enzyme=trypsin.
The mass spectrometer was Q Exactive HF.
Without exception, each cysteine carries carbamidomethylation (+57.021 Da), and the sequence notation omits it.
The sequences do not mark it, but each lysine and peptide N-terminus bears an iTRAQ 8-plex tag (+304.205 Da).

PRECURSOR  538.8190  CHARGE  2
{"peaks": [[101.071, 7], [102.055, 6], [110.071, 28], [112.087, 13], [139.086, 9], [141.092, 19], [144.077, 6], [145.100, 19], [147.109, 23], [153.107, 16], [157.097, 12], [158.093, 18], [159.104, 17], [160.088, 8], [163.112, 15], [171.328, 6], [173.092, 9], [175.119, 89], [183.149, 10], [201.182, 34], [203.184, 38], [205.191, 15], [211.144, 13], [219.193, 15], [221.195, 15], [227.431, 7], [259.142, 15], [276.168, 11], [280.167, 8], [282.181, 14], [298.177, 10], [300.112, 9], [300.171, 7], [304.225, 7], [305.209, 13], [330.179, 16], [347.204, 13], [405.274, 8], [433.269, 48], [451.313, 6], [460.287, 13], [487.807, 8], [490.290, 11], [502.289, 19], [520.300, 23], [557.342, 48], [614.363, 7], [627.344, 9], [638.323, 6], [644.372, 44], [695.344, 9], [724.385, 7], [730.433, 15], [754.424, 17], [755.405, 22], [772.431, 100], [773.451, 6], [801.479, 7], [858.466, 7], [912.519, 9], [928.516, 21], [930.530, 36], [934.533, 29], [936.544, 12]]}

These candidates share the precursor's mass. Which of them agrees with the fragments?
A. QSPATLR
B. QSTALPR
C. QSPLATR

C. Count the b and y ions that match: 6 for A, 5 for B and 10 for C.

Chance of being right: 0.99
Ion assignments: 101.071 -> imm Q | 112.087 -> imm R-NH3 | 158.093 -> y1-NH3 | 175.119 -> y1 | 259.142 -> y2-NH3 | 276.168 -> y2 | 280.167 -> internal-SPL-H2O | 282.181 -> internal-PLA | 298.177 -> internal-SPL | 330.179 -> y3-NH3 | 347.204 -> y3 | 405.274 -> a1 | 433.269 -> b1 | 460.287 -> y4 | 502.289 -> b2-H2O | 520.300 -> b2 | 557.342 -> y5 | 627.344 -> y6-NH3 | 644.372 -> y6 | 730.433 -> b4 | 801.479 -> b5